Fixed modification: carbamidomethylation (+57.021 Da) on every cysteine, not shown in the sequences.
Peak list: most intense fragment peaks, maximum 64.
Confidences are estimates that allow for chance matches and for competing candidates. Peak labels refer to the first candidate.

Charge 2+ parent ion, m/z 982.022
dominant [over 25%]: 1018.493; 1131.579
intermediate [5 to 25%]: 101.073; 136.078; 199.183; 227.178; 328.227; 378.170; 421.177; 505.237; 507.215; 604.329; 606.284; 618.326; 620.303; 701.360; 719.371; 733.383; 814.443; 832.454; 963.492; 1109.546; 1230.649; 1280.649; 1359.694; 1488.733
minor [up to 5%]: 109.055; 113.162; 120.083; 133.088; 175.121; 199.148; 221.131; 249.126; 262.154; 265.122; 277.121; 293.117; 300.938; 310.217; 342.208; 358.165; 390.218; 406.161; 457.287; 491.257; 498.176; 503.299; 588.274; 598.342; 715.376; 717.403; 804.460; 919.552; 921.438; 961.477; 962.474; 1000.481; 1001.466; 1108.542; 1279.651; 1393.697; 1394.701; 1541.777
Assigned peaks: [(120.083, "immonium F"), (175.121, "y1"), (199.183, "a2"), (221.131, "int(TF-CO)"), (227.178, "b2"), (249.126, "int(TF)"), (262.154, "y2"), (277.121, "int(FE)"), (310.217, "b3-H2O"), (328.227, "b3"), (342.208, "int(EVL)"), (358.165, "int(EEV)"), (378.170, "int(TFE)"), (457.287, "b4-H2O"), (491.257, "int(ITFE)"), (505.237, "y4"), (507.215, "int(TFEE)"), (715.376, "b6-H2O"), (733.383, "b6"), (804.460, "a7"), (814.443, "b7-H2O"), (832.454, "b7"), (921.438, "y8"), (1000.481, "y9-H2O"), (1001.466, "y9-NH3"), (1018.493, "y9"), (1131.579, "y10"), (1230.649, "y11"), (1488.733, "y13")]
Best candidate: LITFEEVLPTSEVENSR
Chance of being right: 0.99
Lower-ranked matches: none
Mods: none
Chemical formula: C86H139N21O31
Matched intensity: 62%
Protein match: DNA translocase stage III sporulation protein (CKN69_08355, A0A7Z8CYU1)
Location: 191-207
Neutral mass: 1962.029 Da
Order not fixed by the main ion series: T10-V13, E14-N15

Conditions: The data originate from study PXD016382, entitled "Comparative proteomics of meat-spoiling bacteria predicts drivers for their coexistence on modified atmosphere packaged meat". Proteins were cut into peptides with trypsin. Fragment spectra were generated by HCD and measured on Q Exactive HF-X.